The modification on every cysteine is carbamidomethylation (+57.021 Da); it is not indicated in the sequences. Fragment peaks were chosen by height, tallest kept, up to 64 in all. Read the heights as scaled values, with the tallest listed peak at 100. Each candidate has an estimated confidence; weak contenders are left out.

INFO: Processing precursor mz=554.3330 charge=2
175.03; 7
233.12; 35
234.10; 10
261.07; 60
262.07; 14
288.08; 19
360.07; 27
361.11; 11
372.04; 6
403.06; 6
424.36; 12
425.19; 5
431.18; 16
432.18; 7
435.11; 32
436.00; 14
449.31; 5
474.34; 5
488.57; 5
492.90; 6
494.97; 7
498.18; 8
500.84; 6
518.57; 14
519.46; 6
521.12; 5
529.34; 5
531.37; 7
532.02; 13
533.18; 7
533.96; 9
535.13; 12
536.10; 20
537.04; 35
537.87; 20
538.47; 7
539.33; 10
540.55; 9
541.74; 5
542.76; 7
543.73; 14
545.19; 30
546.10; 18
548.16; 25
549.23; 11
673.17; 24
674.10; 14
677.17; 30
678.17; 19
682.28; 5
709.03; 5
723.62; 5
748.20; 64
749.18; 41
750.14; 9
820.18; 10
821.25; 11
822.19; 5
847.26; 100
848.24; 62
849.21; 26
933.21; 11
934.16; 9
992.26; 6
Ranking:
- LFVAELFLR, 0.99
Modified residues: none
Elemental formula: C55H86N12O12
Calculated monoisotopic mass: 1106.6488 Da
Precursor error: +2.4 ppm
Bonds covered: 7 of 8
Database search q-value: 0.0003
Annotated peaks: 175.03 (y(1)), 233.12 (a(2)), 261.07 (b(2)), 288.08 (y(2)), 360.07 (b(3)), 403.06 (a(4)), 424.36 (y(7)++), 431.18 (b(4)), 435.11 (y(3)), 545.19 (parent-H2O++), 548.16 (y(4)), 549.23 (y(4) isotope), 673.17 (b(6)), 674.10 (b(6) isotope), 677.17 (y(5)), 748.20 (y(6)), 820.18 (b(7)), 847.26 (y(7)), 848.24 (y(7) isotope), 933.21 (b(8))

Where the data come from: The proteins were cleaved with trypsin. Fragmentation by CID. Low-resolution MS/MS; allow 0.5 m/z on fragment masses.